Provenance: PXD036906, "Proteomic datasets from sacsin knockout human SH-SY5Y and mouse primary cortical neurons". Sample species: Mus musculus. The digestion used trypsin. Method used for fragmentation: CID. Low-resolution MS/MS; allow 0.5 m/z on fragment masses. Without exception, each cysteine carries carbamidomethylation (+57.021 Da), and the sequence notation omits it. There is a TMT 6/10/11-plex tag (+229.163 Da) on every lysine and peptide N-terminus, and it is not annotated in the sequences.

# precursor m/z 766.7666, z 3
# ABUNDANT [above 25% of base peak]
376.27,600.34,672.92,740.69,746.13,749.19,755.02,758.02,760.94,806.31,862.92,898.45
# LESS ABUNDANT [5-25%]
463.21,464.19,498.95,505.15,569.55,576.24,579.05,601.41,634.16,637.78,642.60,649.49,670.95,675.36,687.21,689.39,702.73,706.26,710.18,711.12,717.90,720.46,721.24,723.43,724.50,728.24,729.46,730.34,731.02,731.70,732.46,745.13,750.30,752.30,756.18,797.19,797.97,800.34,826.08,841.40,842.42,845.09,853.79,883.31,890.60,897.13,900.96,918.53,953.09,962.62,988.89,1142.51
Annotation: 376.27 (y1 +K), 463.21 (y2 +S), 600.34 (y3 +H), 728.24 (y4 +Q), 841.40 (y5 +I), 579.05 (y7++ +W(ox)L), 806.31 (y11++), 687.21 (b4), 800.34 (b5 +I), 1142.51 (b8 +TLQ), 672.92 (b9++ +W(ox)), 729.46 (b10++ +L), 918.53 (b13++ +IQH), 720.46 (b10-H2O++), 953.09 (b14-H2O++), 760.94 (parent-H2O+++), 601.41 (y3 isotope)
ID: DNIDITLQW(ox)LIQHSK (prob. 75%)
Observed mass: 2297.278 Da